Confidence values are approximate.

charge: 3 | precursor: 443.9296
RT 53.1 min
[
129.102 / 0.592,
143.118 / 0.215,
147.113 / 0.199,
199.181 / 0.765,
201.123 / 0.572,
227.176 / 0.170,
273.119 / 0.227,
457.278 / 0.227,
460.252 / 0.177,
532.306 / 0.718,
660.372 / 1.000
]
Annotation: 147.113 [y1] | 532.306 [y6] | 457.278 [b5] | 129.102 [y1-H2O] | 201.123 [y4-NH3++] | 273.119 [int. GGTG]
Rank 1: KTAVGIDIGGTGIK
Certainty: possible, 60%
Also possible: none
Observed mass: 1328.767 Da

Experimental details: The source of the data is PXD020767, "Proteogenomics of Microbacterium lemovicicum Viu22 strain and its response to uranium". Species: Microbacterium sp. LEw-1055. Shotgun proteomics of the bacterium Microbacterium lemovicicum Viu22 exposed to 10 µM uranyl nitrate versus an untreated control, sampled at 30 min, 4 h and 24 h. Proteins were identified against a database derived from the strain's complete genome. Sample conditions: strain: Viu22. Digestion was done with trypsin. The instrument in this experiment was Q Exactive HF.